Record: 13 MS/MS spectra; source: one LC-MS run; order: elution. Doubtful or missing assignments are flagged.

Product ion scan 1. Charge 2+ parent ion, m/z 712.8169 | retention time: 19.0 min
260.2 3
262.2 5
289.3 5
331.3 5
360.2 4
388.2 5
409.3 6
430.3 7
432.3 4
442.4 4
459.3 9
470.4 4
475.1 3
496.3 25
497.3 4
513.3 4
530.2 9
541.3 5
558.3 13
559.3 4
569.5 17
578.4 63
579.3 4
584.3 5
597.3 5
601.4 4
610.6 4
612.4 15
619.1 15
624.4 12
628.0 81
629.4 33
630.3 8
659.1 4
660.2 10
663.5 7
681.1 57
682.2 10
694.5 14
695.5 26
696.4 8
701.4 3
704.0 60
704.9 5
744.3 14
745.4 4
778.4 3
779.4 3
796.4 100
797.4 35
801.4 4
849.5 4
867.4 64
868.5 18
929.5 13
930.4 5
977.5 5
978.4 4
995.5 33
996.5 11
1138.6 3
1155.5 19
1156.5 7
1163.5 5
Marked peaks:
ion	m/z
y2 +SR	262.2
y3 +M(+15.99)	409.3
y4 +S	496.3
y5 +Q	624.4
y7 +N(+0.98)G	796.4
y8 +A	867.4
y9 +Q	995.5
y10 +C(+57.02)	1155.5
y10 2+	578.4
y11 2+ +V	628.0
b4	430.3
b5 +Q	558.3
b6 +A	629.4
b7 +N(+0.98)	744.3
b8 +G	801.4
b9 +Q	929.5
b11 +SM(+15.99)	1163.5
y7-H2O	778.4
y7-NH3	779.4
y8-H2O	849.5
y9-H2O	977.5
y10-H2O 2+	569.5
b5-NH3	541.3
b6-NH3	612.4
a5	530.2
precursor-H2O 2+	704.0
y4 isotope	497.3
b5 isotope	559.3
b6 isotope	630.3
b7 isotope	745.4
y7 isotope	797.4
y8 isotope	868.5
b9 isotope	930.4
y9 isotope	996.5
y10 isotope	1156.5
Proposed sequence: VAVC(+57.02)QAN(+0.98)GQSM(+15.99)SR
Estimated probability: 0.99

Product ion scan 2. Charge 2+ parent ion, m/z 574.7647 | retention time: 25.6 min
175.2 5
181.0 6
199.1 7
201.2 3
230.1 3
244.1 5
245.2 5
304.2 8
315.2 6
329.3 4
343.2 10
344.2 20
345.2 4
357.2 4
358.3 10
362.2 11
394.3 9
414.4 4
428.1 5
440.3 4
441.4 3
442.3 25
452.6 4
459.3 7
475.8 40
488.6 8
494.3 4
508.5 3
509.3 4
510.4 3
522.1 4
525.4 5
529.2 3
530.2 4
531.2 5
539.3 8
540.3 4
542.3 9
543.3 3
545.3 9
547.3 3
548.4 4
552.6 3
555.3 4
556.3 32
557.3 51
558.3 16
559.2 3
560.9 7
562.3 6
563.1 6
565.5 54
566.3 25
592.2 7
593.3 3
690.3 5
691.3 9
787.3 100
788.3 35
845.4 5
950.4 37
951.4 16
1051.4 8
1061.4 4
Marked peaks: no assignments
Proposed sequence: no confident match

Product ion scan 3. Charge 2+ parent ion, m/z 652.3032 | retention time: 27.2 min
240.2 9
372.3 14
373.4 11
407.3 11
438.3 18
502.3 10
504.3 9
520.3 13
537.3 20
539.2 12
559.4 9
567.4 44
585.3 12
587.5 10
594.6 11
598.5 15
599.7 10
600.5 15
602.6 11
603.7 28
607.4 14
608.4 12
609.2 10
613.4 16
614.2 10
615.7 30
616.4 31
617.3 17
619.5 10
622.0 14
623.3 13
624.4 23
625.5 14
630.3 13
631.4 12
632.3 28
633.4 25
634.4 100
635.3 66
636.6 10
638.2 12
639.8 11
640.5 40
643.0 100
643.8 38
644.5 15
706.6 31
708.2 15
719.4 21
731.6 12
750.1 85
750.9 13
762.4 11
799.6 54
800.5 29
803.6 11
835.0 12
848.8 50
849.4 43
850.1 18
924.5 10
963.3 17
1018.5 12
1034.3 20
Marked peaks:
ion	m/z
y6	632.3
y7 +S	719.4
y9 +DE	963.3
y10 +A	1034.3
y11 2+ +V	567.4
b6	585.3
b5-H2O	438.3
precursor-H2O 2+	643.0
Proposed sequence: AVVADESPEN(+0.98)SGK
Estimated probability: 0.90

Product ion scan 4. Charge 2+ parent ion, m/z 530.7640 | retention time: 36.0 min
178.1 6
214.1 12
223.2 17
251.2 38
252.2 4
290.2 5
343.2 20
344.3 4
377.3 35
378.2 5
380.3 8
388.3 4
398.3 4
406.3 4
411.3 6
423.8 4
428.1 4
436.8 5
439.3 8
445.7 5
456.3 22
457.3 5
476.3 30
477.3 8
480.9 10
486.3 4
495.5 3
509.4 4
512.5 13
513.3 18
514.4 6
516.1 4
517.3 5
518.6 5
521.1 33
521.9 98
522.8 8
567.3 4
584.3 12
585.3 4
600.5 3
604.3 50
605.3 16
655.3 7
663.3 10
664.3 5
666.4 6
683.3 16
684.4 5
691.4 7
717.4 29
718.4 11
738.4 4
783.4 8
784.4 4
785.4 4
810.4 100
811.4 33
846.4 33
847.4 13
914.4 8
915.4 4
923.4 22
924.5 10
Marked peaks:
ion	m/z
y2 +DR	290.2
y3 +S	377.3
y4 +V	476.3
y5 +Q	604.3
y6 +L	717.4
y7 +E	846.4
y7 2+	423.8
y8 2+ +N	480.9
b2 +VN	214.1
b3 +E	343.2
b4 +L	456.3
b5 +Q	584.3
b6 +V	683.3
b4-NH3	439.3
b5-NH3	567.3
b6-NH3	666.4
precursor-H2O 2+	521.1
y3 isotope	378.2
b4 isotope	457.3
y4 isotope	477.3
b5 isotope	585.3
y5 isotope	605.3
b6 isotope	684.4
y6 isotope	718.4
y7 isotope	847.4
Proposed sequence: VNELQVSDR as its M+1 isotope
Estimated probability: 0.40
Next best: VNELQ(+0.98)VSDR [0.30]; VN(+0.98)ELQVSDR [0.15]

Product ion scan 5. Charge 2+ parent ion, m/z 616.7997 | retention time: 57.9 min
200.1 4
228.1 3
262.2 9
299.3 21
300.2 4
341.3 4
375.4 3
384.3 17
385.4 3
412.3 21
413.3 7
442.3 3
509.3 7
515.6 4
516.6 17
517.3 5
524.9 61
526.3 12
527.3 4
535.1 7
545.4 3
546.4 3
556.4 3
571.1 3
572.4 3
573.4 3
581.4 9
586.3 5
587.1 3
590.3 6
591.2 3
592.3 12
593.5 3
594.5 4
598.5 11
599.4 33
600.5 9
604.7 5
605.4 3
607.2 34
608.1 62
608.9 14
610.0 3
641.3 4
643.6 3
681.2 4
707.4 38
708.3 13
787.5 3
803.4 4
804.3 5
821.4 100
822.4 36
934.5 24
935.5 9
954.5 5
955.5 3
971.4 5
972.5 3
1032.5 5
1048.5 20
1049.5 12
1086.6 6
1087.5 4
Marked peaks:
ion	m/z
y2 +DK	262.2
y3 +L	375.4
y5 +GC(+57.02)	592.3
y6 +N(+0.98)	707.4
y7 +N	821.4
y8 +I	934.5
y9 +N	1048.5
y9 2+	524.9
y10 2+ +L	581.4
b3 +ALN	299.3
b4 +I	412.3
b5 +N	526.3
b6 +N(+0.98)	641.3
b9 +GC(+57.02)L	971.4
b10 +D	1086.6
y7-H2O	803.4
y7-NH3	804.3
b5-NH3	509.3
b9-NH3	954.5
a4	384.3
precursor-H2O 2+	608.1
b4 isotope	413.3
b5 isotope	527.3
y5 isotope	593.5
y6 isotope	708.3
y7 isotope	822.4
y8 isotope	935.5
b9-NH3 isotope	955.5
b9 isotope	972.5
y9 isotope	1049.5
b10 isotope	1087.5
Proposed sequence: ALNINN(+0.98)GC(+57.02)LDK
Estimated probability: 0.98

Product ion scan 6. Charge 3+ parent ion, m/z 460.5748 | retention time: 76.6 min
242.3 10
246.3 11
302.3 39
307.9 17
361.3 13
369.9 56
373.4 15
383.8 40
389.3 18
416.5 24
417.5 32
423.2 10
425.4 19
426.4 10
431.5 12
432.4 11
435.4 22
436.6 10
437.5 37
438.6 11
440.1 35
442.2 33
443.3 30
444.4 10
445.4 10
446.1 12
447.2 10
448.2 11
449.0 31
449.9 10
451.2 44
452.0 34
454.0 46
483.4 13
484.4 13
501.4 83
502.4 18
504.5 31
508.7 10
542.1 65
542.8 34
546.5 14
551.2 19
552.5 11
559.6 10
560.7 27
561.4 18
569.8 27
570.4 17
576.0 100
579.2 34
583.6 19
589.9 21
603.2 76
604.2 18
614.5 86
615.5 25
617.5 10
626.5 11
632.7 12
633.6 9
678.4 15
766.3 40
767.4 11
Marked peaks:
ion	m/z
y3 +ILK	373.4
y4 +Q	501.4
y5 +I	614.5
y5 2+	307.9
y6 2+ +Y	389.3
b4	603.2
b4 2+	302.3
b5 +Y	766.3
b5 2+	383.8
b6 2+ +I	440.1
b7 2+ +Q	504.5
b9 2+ +IL	617.5
y4 isotope	502.4
b4 isotope	604.2
y5 isotope	615.5
b5 isotope	767.4
Proposed sequence: (+57.02)-C(+57.02)RNDYIQILK
Estimated probability: 0.60
Next best: C(+57.02)RND(+57.02)YIQILK [0.10]

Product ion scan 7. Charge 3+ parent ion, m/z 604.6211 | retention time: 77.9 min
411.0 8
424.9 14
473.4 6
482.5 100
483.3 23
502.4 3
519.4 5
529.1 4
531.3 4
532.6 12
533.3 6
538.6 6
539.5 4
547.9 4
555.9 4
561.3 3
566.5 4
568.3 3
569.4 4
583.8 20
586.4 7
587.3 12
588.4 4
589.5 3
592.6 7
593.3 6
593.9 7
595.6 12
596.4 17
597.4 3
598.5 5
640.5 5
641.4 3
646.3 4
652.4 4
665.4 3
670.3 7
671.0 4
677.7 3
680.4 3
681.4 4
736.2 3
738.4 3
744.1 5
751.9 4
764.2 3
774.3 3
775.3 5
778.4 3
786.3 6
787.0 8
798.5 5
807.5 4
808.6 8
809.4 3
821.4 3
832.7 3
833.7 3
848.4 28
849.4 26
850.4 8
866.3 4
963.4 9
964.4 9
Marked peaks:
ion	m/z
y4	531.3
y5 +D	646.3
y7 +GY	866.3
y8 +P	963.4
y8 2+	482.5
b4	533.3
b5 +F	680.4
b7 +PA	848.4
b7 2+ or y7-H2O 2+	424.9
Proposed sequence: FDNRFPAPGYDENIR as its M+1 isotope
Estimated probability: 0.70
Next best: FDN(+0.98)RFPAPGYDENIR [0.25]

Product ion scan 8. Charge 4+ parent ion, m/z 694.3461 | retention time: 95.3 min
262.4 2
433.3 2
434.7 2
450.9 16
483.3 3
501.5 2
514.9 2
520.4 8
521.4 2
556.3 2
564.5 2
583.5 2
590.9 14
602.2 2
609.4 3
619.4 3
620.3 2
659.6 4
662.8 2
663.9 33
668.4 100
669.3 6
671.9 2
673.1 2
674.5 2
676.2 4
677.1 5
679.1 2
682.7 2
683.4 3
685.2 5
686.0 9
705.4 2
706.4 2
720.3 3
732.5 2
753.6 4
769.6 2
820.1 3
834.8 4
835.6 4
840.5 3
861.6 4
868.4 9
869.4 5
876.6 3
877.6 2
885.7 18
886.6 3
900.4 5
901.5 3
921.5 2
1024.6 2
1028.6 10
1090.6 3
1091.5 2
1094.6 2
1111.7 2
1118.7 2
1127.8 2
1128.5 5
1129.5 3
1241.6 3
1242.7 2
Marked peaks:
ion	m/z
y5	609.4
b4	520.4
b5 +V	619.4
b11 2+	668.4
y6-NH3	705.4
b15-NH3 2+ or b15-H2O 2+	868.4
b4 isotope	521.4
b5 isotope	620.3
Proposed sequence: FDRTVLAAYLWGMDLTQALSMEN(+0.98)K
Estimated probability: 0.30

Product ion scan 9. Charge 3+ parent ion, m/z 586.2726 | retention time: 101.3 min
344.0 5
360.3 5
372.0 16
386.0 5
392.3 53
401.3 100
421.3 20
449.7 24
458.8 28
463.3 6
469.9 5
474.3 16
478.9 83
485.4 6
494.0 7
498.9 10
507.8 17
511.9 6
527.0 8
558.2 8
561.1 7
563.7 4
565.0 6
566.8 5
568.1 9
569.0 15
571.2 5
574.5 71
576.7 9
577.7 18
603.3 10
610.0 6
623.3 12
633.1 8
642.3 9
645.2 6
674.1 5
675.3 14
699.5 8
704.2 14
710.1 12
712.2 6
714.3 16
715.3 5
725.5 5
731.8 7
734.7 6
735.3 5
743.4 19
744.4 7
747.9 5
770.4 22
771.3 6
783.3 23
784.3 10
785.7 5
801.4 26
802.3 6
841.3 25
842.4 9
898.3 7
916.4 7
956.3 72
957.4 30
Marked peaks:
ion	m/z
y3 +ANR	360.3
y4 +N	474.3
y5 +E	603.3
y6 +T	704.2
y7 +P	801.4
y7 2+	401.3
y8 +D	916.4
y8 2+	458.8
y10 2+ +FA	568.1
b4	623.3
b5 +F	770.4
b6 +A	841.3
b6 2+	421.3
b7 +D	956.3
b7 2+	478.9
b9 2+ +PT	577.7
b10 2+ +E	642.3
b11 2+ +N	699.5
y7-H2O 2+	392.3
b9-H2O 2+	569.0
b5 isotope	771.3
y7 isotope	802.3
b6 isotope	842.4
b7 isotope	957.4
Proposed sequence: (+57.02)-FRDFFADPTENANR
Estimated probability: 0.55
Next best: FRD(+57.02)FFADPTENANR [0.10]

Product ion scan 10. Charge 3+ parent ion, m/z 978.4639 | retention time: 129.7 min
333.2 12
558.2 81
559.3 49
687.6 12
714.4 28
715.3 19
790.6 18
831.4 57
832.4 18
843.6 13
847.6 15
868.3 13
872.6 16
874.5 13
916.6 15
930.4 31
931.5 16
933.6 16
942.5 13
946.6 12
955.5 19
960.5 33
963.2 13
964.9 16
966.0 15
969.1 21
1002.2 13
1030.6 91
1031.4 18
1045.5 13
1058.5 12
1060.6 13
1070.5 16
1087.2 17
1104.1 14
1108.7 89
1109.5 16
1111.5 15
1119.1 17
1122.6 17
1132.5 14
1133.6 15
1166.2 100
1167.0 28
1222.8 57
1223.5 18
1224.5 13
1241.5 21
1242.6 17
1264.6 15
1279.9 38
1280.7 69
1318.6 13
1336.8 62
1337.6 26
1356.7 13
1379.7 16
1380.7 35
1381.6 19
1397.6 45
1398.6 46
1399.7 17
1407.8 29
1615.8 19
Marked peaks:
ion	m/z
y2 +WK	333.2
y7	831.4
y8 +V	930.4
y9 +D	1045.5
y10 +S	1132.5
y16 2+	916.6
y18 2+ +VE	1030.6
y20 2+ +GV	1108.7
y21 2+ +D	1166.2
y22 2+ +L	1222.8
y23 2+ +D	1279.9
y24 2+ +L	1336.8
b8	874.5
y12-NH3	1356.7
b9-H2O	955.5
y12 2+ or y18 3+	687.6
y7 isotope	832.4
y8 isotope	931.5
Proposed sequence: C(+71.04)SLDLDGVVEDDEVKLSDVPANSEWK
Estimated probability: 0.85

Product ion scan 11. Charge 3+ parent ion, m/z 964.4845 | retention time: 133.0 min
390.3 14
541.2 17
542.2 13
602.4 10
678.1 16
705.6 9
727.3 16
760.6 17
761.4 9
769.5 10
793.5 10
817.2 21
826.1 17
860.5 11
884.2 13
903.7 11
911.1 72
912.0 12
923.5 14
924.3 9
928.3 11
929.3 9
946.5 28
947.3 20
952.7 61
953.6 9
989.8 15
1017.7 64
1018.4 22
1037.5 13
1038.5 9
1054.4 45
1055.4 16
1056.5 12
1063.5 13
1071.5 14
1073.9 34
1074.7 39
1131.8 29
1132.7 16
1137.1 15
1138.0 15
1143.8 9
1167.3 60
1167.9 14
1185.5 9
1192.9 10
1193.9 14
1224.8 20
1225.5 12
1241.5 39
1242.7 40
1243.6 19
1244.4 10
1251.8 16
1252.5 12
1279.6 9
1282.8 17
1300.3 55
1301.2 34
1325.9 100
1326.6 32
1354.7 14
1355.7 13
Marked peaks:
ion	m/z
y3 +DQK	390.3
y5 +LV	602.4
y7 +C(+71.04)F	923.5
y8 +N	1037.5
y10 +GF	1241.5
y11 +I	1354.7
y15 2+	911.1
y17 2+ +GR	1017.7
y18 2+ +L	1073.9
y19 2+ +D	1131.8
y20 2+ +A	1167.3
y21 2+ +D	1224.8
y23 2+ +SD	1325.9
b10	1071.5
b13 2+ +PQL	705.6
b14 2+ +Q	769.5
b15 2+ +I	826.1
b17 2+ +GF	928.3
b22 2+	1251.8
b5-H2O	541.2
b7-H2O	727.3
b10-NH3	1054.4
b14-H2O 2+	760.6
b22-H2O 2+	1242.7
b23-H2O 2+	1300.3
y8 isotope	1038.5
b10-NH3 isotope	1055.4
y11 isotope	1355.7
Proposed sequence: QISDDADLGRPQLQIGFNC(+71.04)FLVDQK
Estimated probability: 0.70

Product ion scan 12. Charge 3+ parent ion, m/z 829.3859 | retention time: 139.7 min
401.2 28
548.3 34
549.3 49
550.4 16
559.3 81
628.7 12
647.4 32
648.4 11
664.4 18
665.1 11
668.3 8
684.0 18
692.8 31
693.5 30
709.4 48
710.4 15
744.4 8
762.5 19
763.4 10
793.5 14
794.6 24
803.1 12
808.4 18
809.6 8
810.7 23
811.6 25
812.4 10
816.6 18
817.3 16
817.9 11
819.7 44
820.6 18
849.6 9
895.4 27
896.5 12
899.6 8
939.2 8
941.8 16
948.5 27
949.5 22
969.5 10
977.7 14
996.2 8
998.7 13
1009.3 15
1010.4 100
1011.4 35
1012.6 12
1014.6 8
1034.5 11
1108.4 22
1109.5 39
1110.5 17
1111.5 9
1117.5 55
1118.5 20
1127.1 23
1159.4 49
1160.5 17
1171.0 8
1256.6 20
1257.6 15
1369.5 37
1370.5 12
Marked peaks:
ion	m/z
y10	1117.5
y10 2+	559.3
y12 2+ +PI	664.4
b7	939.2
b8 +G	996.2
b9 +Y	1159.4
b10 +P	1256.6
b10 2+	628.7
b11 +I	1369.5
b17 2+	998.7
b19 2+ +AW	1127.1
y10 isotope	1118.5
b9 isotope	1160.5
b10 isotope	1257.6
b11 isotope	1370.5
Proposed sequence: D(+14.02)LMC(+57.02)EFEGYPIPSSQQVAWSK
Estimated probability: 0.20
Next best: DLMC(+57.02)E(+14.02)FEGYPIPSSQQVAWSK [0.15]; DLMC(+57.02)EFE(+14.02)GYPIPSSQQVAWSK [0.05]

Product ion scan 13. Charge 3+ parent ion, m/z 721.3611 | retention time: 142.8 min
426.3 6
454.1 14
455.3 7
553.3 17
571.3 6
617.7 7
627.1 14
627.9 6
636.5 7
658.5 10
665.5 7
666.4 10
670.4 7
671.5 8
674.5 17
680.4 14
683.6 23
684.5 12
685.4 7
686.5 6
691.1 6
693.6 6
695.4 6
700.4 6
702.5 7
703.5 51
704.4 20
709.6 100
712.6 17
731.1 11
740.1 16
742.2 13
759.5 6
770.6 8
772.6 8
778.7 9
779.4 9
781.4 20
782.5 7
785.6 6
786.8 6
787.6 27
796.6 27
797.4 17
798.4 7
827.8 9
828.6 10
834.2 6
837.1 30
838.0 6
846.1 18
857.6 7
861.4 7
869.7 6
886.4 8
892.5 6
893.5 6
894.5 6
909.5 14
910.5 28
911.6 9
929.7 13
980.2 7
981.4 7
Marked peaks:
ion	m/z
y7	680.4
y8 +T	781.4
y9 +Q	909.5
y12 2+ +DEV	627.1
y13 2+ +I	683.6
y14 2+ +L	740.1
y15 2+ +L	796.6
y16 2+ +V	846.1
b5	571.3
b8 +LLI	910.5
b13 2+	742.2
b14 2+ +G	770.6
b17 2+ +C(+71.04)GS	929.7
y16-H2O 2+	837.1
b5-H2O	553.3
b6-H2O	666.4
b7-H2O	779.4
y8 isotope	782.5
b8 isotope	911.6
Proposed sequence: ENEVVLLIDEVQTGC(+71.04)GSTGK
Estimated probability: 0.40

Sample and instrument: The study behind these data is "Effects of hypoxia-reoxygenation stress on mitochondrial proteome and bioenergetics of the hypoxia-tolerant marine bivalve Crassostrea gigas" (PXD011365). The sample comes from Magallana gigas. Sample details: material: gill mitochondria; extract: phosphoprotein-enriched mitochondrial proteins. Proteolytic enzyme: trypsin. Dissociation method: CID. The fragment scans are low resolution (about ±0.5 m/z).